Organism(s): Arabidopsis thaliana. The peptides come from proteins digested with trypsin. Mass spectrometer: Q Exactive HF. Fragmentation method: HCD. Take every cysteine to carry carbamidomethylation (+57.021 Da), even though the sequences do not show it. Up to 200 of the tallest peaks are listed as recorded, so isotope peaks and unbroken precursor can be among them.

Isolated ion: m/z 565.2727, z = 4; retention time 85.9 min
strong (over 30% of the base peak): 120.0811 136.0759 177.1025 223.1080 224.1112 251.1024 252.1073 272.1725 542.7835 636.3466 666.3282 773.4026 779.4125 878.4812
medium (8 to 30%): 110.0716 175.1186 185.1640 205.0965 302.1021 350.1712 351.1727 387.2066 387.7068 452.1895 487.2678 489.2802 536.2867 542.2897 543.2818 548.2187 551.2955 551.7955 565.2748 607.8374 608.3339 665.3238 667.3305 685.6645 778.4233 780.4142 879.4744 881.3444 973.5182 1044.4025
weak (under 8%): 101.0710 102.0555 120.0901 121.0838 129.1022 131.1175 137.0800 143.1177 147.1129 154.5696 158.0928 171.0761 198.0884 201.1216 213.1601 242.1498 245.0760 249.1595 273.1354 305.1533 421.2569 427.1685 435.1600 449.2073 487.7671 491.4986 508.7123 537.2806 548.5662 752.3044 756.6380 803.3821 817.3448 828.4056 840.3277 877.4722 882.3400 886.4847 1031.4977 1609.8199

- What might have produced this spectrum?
  GFM[Oxidation]REDEYLQSLHFNSLR, secure, 99%

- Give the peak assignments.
  Q immonium 101.0710; E immonium 102.0555; H immonium 110.0716; F immonium 120.0811; F immonium isotope 121.0838; Y immonium 136.0759; Y immonium isotope 137.0800; y1-NH3+ 158.0928; y1+ 175.1186; a2+ 177.1025; int. SL 201.1216; b2+ 205.0965; int. LQ 242.1498; int. ED 245.0760; y6++ 387.2066; y6++ isotope 387.7068; y8++ 487.2678; y8++ isotope 487.7671; y4+ 489.2802; y9-H2O++ 542.2897; y9-NH3++ 542.7835; y9-NH3++ isotope 543.2818; y9++ 551.2955; y9++ isotope 551.7955; precursor++++ 565.2748; y10++ 607.8374; y10++ isotope 608.3339; y5+ 636.3466; b6+ 752.3044; y6+ 773.4026; b7-CH4SO+ 817.3448; b7+ 881.3444; b7+ isotope 882.3400; y7+ 886.4847; y8+ 973.5182; b8+ 1044.4025

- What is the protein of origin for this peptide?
  ATP sulfurylase 2 (APS2, Q43870), residues 118 to 135; number of other genes with the same peptide: 1.

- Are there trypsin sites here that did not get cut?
  1, after R4.